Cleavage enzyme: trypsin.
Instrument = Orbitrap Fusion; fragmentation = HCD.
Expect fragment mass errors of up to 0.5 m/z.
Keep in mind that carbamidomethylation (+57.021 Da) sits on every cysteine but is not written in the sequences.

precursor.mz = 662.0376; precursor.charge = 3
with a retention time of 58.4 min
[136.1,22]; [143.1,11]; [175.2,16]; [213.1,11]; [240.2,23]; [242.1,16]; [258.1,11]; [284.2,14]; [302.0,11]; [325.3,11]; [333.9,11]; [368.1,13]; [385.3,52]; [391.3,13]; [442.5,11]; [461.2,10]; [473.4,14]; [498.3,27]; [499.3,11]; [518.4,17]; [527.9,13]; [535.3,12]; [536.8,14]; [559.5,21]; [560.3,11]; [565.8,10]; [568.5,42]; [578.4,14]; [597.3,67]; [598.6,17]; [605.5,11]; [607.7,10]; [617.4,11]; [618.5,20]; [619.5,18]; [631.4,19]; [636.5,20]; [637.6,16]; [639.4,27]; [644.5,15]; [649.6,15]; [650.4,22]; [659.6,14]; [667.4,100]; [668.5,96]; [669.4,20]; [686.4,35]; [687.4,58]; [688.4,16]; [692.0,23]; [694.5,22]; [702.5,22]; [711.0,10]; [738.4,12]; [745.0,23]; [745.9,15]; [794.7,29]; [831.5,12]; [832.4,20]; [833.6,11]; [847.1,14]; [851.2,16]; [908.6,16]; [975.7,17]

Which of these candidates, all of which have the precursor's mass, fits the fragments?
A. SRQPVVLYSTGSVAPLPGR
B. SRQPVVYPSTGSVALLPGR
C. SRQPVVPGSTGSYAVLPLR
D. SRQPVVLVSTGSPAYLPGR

Answer: C, SRQPVVPGSTGSYAVLPLR.

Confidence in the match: firm, 99%
Ion assignments: 175.2 is y1 | 385.3 is y3 | 498.3 is y4 | 597.3 is y5 | 831.5 is y7 | 975.7 is y9 | 659.6 is y13(2+) | 667.4 is b6 | 908.6 is b9 | 694.5 is b14(2+) | 568.5 is b5 or b12-H2O(2+) | 136.1 is Imm-Y | 499.3 is y4 iso1